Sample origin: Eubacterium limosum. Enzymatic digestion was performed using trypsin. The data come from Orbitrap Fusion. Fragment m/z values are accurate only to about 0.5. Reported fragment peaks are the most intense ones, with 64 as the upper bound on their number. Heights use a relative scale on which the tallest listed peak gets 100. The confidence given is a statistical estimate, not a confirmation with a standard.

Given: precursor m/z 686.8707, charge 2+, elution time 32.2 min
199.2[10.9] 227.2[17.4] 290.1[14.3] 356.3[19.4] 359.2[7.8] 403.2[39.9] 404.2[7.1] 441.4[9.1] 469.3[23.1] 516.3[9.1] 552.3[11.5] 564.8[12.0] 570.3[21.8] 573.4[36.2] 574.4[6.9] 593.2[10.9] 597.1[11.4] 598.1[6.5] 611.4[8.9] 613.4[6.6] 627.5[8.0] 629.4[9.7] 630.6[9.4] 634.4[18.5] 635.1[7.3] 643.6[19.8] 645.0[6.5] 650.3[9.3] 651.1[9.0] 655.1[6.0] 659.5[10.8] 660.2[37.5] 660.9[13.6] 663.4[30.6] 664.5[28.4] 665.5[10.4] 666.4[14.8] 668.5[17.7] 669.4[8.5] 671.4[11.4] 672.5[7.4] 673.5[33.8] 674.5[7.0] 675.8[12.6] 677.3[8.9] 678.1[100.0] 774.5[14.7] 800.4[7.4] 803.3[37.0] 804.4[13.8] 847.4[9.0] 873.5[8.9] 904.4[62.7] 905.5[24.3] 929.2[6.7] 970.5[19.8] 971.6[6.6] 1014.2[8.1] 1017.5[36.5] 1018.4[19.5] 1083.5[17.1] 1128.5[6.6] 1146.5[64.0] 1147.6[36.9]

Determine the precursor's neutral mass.
M = (m/z − 1.00728) × 2 = 1371.727 Da.

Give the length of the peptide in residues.
12 residues in total.

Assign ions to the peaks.
290.1 = y2, 403.2 = y3, 516.3 = y4, 573.4 = y5, 803.3 = y7, 904.4 = y8, 1017.5 = y9, 1146.5 = y10, 227.2 = b2, 356.3 = b3, 469.3 = b4, 570.3 = b5, 800.4 = b7, 970.5 = b9, 1083.5 = b10, 1128.5 = y10-H2O, 552.3 = b5-H2O, 199.2 = a2, 441.4 = a4, 678.1 = prec-H2O++, 404.2 = y3 13C, 574.4 = y5 13C, 804.4 = y7 13C, 905.5 = y8 13C, 971.6 = b9 13C, 1018.4 = y9 13C, 1147.6 = y10 13C

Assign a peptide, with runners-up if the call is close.
  IIELTDDGIIDR - 0.99

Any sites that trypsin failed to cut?
No missed sites.

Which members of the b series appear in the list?
b2, b3, b4, b5, b7, b9 and b10.

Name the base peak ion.
The peak at m/z 678.1 is prec-H2O++: the whole peptide after loss of water.

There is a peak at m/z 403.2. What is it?
m/z 403.2: y3, the last 3 residues (IDR), charge 1+.